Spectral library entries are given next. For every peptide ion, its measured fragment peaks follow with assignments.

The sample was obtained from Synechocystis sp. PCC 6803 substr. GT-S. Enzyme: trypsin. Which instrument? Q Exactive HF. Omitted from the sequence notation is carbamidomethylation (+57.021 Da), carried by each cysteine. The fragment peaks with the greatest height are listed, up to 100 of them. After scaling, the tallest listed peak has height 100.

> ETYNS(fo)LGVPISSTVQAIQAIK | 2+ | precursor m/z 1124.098
278.11	2
331.23	2 (y3+)
367.19	1
376.14	1
379.16	1
400.18	2 (int(NS(fo)LG))
459.29	4 (y4+)
490.19	2 (b4-H2O+)
508.20	1 (b4+)
534.25	1
559.21	4
562.25	1
567.31	1
572.38	3 (y5+)
577.22	2
579.27	1
605.22	3 (b5-H2O+)
617.29	1
627.27	1
631.27	1
632.27	1
643.41	3 (y6+)
645.29	2
646.28	2
655.27	1
672.30	3
673.29	2
678.40	2 (y13++)
690.31	2
711.32	1
712.30	2
713.38	1
714.35	2
718.31	1 (b6-H2O+)
728.32	1
729.32	3
730.31	2
745.35	2
746.34	2
747.33	3
748.31	2
758.30	3
763.35	1
771.47	3 (y7+)
772.47	1
775.32	5 (b7-H2O+)
776.32	6 (b7-NH3+)
784.42	2
785.41	1
793.34	3 (b7+)
811.36	2
828.39	3
829.37	4
846.40	5
847.39	5
857.37	4
864.41	3 (a8+)
870.54	2 (y8+)
874.39	5 (b8-H2O+)
875.38	7 (b8-NH3+)
892.40	6 (b8+)
897.51	3
971.59	1 (y9+)
1025.56	3
1058.62	3 (y10+)
1096.60	3
1107.53	1
1108.51	2
1145.65	8 (y11+)
1209.69	3
1258.73	1 (y12+)
1259.74	1 (y12+ isotope)
1292.62	1
1337.79	2 (y13-H2O+)
1338.76	2 (y13-NH3+)
1354.74	1
1355.79	100 (y13+)
1383.79	4
1423.65	2
1454.87	4 (y14+)
1511.88	10 (y15+)
1624.98	2 (y16+)
1625.96	2
1739.97	2 (y17+)
1741.00	1
Chance of being right: 90%

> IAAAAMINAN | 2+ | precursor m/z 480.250
70.07	12
72.08	6
84.04	4
85.01	2
86.10	100 (imm L/I)
87.06	22 (imm N)
87.08	2
88.04	4
92.02	5
101.07	2
102.06	5
104.05	5 (imm M)
110.07	2
112.09	12
115.09	4
120.08	13
128.08	3
133.06	66 (y1+)
136.08	7
143.08	2
157.11	4
157.13	15 (a2+)
158.09	12
175.12	28
178.05	8
183.12	6
184.98	2
185.13	22 (b2+)
186.09	15 (y2-H2O+)
187.07	11 (y2-NH3+)
203.08	2
204.10	21 (y2+)
210.02	7
214.12	5 (int(AAA))
223.99	3
228.13	9
242.00	2
256.17	10 (b3+)
271.18	4
271.99	4
274.12	3 (int(AAM))
285.15	14 (int(AAAA))
288.20	4
288.99	3
290.00	24
299.17	5 (int(INA))
299.21	3 (a4+)
301.11	6 (y3-NH3+)
317.16	2
318.14	8 (y3+)
327.20	7 (b4+)
340.20	4
345.16	8 (int(AAAM))
349.17	4
353.22	3
387.21	4 (int(AAMI))
397.17	4
398.24	14 (b5+)
401.29	6
404.18	3
406.69	8
414.20	5 (y4-NH3+)
416.20	16
417.03	17
426.18	2
426.68	4
431.22	4 (y4+)
435.19	2
435.68	6
436.18	6
436.26	2
439.23	3
445.02	10
446.20	4
449.20	5
453.28	3
458.24	10
461.21	4
471.74	17 (precursor-NH3++)
474.21	3
484.26	3
488.23	4
501.29	5 (a6+)
514.37	30
529.28	25 (b6+)
550.28	4
567.29	7
568.29	10
571.32	3
642.36	6 (b7+)
643.33	4
644.32	3
669.39	22
728.41	3 (a8+)
755.41	4
756.41	11 (b8+)
757.41	13
785.38	3
803.39	4
937.48	3
Chance of being right: 99%